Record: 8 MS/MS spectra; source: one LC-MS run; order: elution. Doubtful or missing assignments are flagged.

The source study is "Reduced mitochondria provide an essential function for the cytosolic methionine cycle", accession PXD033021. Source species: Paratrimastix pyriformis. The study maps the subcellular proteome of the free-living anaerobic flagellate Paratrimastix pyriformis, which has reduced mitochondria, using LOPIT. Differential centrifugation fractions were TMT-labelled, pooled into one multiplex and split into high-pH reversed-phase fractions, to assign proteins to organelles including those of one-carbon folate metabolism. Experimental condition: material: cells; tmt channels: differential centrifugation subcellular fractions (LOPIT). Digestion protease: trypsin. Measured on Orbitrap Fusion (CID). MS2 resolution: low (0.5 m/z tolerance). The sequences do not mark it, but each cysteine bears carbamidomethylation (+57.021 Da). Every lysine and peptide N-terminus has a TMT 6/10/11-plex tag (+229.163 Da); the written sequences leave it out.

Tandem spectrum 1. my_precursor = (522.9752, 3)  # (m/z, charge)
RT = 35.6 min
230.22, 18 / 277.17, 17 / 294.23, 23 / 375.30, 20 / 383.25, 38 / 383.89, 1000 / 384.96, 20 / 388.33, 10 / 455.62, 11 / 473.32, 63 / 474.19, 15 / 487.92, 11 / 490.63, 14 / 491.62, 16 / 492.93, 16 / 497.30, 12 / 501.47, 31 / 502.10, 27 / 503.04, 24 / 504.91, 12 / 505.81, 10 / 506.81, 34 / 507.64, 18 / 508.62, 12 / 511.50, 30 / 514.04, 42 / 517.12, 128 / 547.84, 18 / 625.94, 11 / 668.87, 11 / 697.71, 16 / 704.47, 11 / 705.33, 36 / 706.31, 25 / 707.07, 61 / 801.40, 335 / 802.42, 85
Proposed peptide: SAIGQDHRPK [75%]
Peaks accounted for: y4²⁺ 383.89, b3 501.47, b6 801.40, prec-H2O³⁺ 517.12, b6 M+1 802.42

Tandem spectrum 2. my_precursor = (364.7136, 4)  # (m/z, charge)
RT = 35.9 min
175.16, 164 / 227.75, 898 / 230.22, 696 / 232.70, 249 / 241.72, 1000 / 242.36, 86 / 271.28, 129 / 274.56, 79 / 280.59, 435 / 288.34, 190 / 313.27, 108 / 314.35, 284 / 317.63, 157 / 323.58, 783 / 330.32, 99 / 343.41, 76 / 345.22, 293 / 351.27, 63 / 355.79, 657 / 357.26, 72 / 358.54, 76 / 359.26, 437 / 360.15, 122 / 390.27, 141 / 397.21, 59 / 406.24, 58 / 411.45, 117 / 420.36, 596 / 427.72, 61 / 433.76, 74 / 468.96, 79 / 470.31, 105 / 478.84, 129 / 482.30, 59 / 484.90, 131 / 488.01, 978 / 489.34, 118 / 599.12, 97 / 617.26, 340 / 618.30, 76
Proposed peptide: DHKEEALR [98%]
Matched intensity: 51% | Residues the ladder does not order: none
Peaks accounted for: y1 175.16, y2 288.34, y3 359.26, y5 617.26, y6²⁺ 488.01, b1 345.22, b2 482.30, b2²⁺ 241.72, b3²⁺ 420.36, b4²⁺ 484.90, b4³⁺ 323.58, y2-NH3 271.28, y3 M+1 360.15, y5 M+1 618.30

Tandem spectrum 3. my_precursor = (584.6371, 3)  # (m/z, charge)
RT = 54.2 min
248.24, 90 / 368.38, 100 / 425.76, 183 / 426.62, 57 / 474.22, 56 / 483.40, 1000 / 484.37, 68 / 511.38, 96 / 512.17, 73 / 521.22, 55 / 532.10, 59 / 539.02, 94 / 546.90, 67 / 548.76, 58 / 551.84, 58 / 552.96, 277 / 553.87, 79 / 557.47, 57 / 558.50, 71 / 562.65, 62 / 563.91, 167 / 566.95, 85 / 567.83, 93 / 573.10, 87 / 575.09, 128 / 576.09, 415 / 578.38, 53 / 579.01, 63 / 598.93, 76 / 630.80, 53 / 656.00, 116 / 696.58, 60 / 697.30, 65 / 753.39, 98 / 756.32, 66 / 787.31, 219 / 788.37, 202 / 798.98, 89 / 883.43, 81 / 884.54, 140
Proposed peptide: RFSDDDPDQAK [60%]
Peaks accounted for: y5 787.31, y8²⁺ 566.95, b4²⁺ 368.38, b5²⁺ 425.76, b6²⁺ 483.40, b7²⁺ 532.10

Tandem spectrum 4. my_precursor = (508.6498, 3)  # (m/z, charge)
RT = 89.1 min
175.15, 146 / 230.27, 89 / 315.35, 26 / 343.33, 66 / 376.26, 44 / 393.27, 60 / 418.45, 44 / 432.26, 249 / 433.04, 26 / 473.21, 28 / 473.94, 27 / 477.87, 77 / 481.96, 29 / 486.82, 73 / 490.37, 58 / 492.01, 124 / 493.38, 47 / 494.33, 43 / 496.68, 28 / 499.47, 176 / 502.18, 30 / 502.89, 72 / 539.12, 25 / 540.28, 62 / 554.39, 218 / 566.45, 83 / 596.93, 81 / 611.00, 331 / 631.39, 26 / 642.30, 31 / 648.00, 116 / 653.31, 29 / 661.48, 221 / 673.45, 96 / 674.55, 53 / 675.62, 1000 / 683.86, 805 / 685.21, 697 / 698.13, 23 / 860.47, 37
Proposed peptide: unidentified

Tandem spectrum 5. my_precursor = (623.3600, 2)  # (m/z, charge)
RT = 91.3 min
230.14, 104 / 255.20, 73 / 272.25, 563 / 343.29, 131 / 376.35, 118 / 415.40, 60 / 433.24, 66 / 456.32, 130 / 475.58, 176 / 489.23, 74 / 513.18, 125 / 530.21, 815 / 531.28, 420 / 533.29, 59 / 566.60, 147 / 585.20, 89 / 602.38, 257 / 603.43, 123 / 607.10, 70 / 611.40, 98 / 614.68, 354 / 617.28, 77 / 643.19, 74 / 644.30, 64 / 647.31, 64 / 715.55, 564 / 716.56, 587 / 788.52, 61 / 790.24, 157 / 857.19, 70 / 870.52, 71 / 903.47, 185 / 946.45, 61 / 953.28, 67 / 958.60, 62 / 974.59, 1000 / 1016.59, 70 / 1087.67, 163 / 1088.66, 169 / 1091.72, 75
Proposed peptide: LIFANGEPR [70%]
Peaks accounted for: y2 272.25, y6 643.19, y7 790.24, y8 903.47, b1 343.29, b2 456.32, b3 603.43, b5 788.52, b7 974.59, y2-NH3 255.20, prec-H2O²⁺ 614.68

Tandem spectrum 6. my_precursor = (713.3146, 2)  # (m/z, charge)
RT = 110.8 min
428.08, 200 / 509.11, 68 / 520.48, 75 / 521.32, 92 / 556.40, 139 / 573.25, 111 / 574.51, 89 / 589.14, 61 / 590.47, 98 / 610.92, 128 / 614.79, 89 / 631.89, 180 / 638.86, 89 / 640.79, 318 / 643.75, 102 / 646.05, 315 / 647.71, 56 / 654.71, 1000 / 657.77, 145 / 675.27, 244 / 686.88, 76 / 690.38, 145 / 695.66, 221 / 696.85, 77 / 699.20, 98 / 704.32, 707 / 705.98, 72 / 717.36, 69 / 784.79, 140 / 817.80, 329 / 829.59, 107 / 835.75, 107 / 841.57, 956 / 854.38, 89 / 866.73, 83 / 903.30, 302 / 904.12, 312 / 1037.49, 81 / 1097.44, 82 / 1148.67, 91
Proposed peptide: no peptide assigned

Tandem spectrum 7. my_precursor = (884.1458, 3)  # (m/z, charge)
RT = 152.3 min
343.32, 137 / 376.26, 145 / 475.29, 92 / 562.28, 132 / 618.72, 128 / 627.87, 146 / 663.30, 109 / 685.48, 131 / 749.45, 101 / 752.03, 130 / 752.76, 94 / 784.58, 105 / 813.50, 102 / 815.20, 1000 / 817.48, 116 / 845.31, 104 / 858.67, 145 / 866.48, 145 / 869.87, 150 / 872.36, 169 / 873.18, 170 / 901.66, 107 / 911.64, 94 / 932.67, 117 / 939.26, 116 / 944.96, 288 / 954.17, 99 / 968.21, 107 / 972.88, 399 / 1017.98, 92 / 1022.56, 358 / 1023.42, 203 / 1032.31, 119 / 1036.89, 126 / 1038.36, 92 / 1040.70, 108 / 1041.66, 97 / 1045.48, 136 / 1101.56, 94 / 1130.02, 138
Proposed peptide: EQPITEITLENMPYVTWK [90%]
Matched intensity: 42% | Residues the ladder does not order: E1-I7, T8-L9, E10-N11, P13-Y14
Peaks accounted for: y1 376.26, y2 562.28, y3 663.30, y6 1022.56, b7 1040.70, b9²⁺ 627.87, b11²⁺ 749.45, b12²⁺ 815.20, b14²⁺ 944.96, b16²⁺ 1045.48, y6 M+1 1023.42

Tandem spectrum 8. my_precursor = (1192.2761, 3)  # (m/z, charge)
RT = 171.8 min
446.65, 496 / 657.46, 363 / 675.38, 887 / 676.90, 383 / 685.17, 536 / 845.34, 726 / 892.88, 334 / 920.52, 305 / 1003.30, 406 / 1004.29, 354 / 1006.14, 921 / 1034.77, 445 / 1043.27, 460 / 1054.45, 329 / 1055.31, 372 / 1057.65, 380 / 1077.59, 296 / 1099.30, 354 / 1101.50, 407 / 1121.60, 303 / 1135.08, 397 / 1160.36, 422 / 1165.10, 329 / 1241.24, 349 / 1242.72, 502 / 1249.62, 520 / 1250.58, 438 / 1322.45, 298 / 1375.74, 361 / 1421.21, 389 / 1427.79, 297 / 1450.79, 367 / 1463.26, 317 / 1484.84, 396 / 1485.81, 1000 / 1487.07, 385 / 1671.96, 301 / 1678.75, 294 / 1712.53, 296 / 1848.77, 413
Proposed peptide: EIVVEDCPALEWLNLSGSGSWGTGITQTAVR [60%]
Peaks accounted for: y4 446.65, y6 675.38, y8 845.34, b9 1242.72, b11 1484.84, b15²⁺ 1006.14, b18²⁺ 1121.60, b25²⁺ 1450.79, y25-H2O²⁺ 1322.45, b17²⁺ or b28³⁺ 1077.59